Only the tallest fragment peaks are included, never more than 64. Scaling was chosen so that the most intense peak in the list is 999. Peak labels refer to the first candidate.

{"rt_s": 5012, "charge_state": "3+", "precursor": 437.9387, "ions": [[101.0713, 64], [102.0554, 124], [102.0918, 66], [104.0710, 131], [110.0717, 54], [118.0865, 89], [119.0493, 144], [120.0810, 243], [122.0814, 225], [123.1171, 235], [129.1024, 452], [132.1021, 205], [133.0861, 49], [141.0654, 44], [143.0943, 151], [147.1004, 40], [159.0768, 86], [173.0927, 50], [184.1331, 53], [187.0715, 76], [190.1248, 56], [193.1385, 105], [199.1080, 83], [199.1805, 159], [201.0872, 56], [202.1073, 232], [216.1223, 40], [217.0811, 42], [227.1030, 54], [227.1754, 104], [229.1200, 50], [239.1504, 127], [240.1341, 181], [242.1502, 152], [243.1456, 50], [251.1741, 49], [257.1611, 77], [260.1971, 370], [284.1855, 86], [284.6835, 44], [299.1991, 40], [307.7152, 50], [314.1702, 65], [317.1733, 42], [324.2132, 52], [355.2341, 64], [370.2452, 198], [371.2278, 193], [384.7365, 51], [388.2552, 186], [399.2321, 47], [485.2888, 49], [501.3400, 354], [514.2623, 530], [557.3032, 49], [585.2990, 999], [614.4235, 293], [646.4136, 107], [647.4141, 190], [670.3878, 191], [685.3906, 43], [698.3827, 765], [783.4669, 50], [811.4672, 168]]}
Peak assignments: 585.2990 (b5) | 698.3827 (b6) | 514.2623 (b4) | 260.1971 (y2) | 501.3400 (y4) | 614.4235 (y5) | 132.1021 (y1) | 370.2452 (y3-H2O) | 371.2278 (y3-NH3) | 670.3878 (a6) | 388.2552 (y3) | 811.4672 (b7) | 199.1805 (int(LL-CO)) | 242.1502 (int(IQ)) | 102.0554 (imm E) | 227.1754 (int(LL)) | 159.0768 (int(DA-CO)) | 257.1611 (int(QK)) | 187.0715 (int(DA)) | 101.0713 (imm Q) | 355.2341 (int(LIQ)) | 229.1200 (int(LD)) | 307.7152 (y5++) | 783.4669 (a7) | 557.3032 (a5) | 251.1741 (y4++) | 399.2321 (b3) | 299.1991 (y5-NH3++)
Likeliest peptide: RELDALLIQKL
Estimated probability: 99%
PTMs: none; Monoisotopic mass: 1310.7922 Da; Error: +1.6 ppm; Explained intensity: 60%; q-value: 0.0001; Organism: Homo sapiens; Precursor neutral mass: 1310.794 Da

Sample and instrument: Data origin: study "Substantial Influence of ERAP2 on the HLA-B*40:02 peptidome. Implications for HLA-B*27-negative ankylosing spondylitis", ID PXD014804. The sample material stems from Homo sapiens. Sample details: strain: HMy2.C1R transfected with HLA-B*40:02; material: B lymphoblastoid cells; extract: HLA class I-bound peptides (W6/32 immunoaffinity, acid elution). No enzymatic digestion preceded the measurement of these peptides. Recorded with HCD fragmentation (instrument: Q Exactive).